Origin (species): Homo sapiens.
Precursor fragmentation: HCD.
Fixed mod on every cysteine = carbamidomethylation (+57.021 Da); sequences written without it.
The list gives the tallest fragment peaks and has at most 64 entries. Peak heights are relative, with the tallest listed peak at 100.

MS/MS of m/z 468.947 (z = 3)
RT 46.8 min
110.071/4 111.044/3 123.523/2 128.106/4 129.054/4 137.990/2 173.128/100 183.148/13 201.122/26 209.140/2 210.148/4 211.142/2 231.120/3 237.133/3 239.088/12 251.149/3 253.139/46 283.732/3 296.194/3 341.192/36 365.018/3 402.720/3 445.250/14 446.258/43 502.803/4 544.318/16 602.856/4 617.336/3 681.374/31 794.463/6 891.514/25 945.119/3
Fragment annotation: 445.25 y4, 544.32 y5 +V, 681.37 y6 +H, 341.19 y6²⁺, 794.46 y7 +I, 891.51 y8 +P, 446.26 y8²⁺, 502.80 y9²⁺ +L, 602.86 y11²⁺ +LS, 201.12 b2 +SI, 296.19 b3-H2O, 173.13 a2, 183.15 int(LP-CO), 209.14 int(HV-CO), 211.14 int(LP), 237.13 int(HV), 251.15 int(IH), 110.07 H immonium
Likeliest peptide: SILSLPIHVQAAR
Match probability: 0.99
Modifications: none; Molecular formula: C63H109N19O17; Intensity explained: 78%; From protein: Claudin-20 (CLDN20, P56880); Organism: Homo sapiens; Neutral mass: 1403.819 Da